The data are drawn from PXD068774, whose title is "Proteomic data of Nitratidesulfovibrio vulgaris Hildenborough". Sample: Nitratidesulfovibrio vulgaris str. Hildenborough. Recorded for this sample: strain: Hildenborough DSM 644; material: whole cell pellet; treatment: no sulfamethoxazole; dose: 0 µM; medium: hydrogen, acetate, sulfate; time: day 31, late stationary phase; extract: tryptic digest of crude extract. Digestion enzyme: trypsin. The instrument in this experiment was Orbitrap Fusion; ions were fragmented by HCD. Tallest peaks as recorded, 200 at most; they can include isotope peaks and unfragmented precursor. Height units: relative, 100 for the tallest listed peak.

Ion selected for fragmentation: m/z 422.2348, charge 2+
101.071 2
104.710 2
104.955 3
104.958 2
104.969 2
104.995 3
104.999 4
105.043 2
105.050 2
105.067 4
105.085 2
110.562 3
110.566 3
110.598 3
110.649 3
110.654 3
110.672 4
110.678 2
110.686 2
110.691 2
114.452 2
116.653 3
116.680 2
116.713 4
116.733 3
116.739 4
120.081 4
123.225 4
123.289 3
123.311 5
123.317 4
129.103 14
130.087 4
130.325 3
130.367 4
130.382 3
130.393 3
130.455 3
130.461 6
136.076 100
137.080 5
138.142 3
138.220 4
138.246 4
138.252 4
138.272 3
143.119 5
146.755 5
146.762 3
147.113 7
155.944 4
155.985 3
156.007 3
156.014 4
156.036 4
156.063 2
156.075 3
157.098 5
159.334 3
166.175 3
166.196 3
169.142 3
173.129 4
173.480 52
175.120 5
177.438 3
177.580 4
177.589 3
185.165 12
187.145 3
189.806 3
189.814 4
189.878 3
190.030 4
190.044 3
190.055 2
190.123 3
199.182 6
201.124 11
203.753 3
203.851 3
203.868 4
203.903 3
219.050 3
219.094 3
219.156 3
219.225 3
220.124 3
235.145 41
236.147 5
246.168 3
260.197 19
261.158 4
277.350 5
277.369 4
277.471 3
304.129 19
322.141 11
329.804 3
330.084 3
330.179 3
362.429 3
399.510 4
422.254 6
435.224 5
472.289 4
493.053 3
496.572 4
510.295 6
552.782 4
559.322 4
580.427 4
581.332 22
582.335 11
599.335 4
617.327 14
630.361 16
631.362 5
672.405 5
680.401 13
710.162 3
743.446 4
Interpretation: YVASYLK (confidence 98%)
Modifications: none; Explained intensity: 38%; Bonds covered: 5 of 6; Source protein: Formate dehydrogenase, alpha subunit, selenocysteine-containing (fdnG-1, Q72EJ1); Organism: Nitratidesulfovibrio vulgaris; Neutral mass: 842.455 Da; Order taken from the database: S4-Y5
Annotated peaks:
136.076  imm. Y
235.145  a2
581.332  y5
304.129  int. ASY-H2O
260.197  y2
129.103  y1-H2O
680.401  y6
322.141  int. ASY
582.335  y5 13C
147.113  y1
510.295  y4
435.224  int. ASYL
137.080  imm. Y 13C
236.147  a2 13C
130.087  y1-NH3